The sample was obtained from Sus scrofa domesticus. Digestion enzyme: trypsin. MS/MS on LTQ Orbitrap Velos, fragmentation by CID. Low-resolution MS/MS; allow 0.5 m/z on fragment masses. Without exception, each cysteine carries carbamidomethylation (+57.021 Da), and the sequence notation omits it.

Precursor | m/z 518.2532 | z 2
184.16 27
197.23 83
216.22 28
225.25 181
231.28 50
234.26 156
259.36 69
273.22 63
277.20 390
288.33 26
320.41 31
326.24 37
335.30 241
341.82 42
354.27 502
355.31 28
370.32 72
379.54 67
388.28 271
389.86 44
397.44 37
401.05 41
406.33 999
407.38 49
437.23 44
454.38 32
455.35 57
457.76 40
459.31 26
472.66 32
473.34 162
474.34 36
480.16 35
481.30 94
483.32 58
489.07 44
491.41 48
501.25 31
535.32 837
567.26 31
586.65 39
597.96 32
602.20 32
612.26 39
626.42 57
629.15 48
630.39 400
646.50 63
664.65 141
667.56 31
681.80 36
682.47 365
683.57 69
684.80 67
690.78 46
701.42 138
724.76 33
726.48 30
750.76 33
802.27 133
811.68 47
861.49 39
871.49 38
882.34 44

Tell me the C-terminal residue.
Lysine [K].

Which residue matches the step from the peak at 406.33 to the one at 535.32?
Between the peaks lies a gap of 128.99, matching glutamate (E), for which the residue mass is 129.04.

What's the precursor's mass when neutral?
Computed: 1034.492 Da. Method: (m/z − 1.00728) × 2.

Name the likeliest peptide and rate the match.
(pyro)-QLEFEATSK (99%)

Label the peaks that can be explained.
197.23 is a2; 216.22 is y2-H2O; 225.25 is b2; 234.26 is y2; 326.24 is a3; 335.30 is y3; 354.27 is b3; 355.31 is b3 iso1; 388.28 is y4-H2O; 406.33 is y4; 407.38 is y4 iso1; 473.34 is a4; 483.32 is b4-H2O; 501.25 is b4; 535.32 is y5; 630.39 is b5; 682.47 is y6; 683.57 is y6 iso1; 701.42 is b6; 861.49 is a8; 871.49 is b8-H2O

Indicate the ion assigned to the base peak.
The peak at m/z 406.33 is assigned to y4, which represents the last 4 residues (ATSK), charge 1+.

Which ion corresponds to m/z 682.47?
You are looking at y6 at m/z 682.47, which corresponds to the last 6 residues (FEATSK), charge 1+.

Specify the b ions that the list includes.
b2, b3, b4, b5 and b6.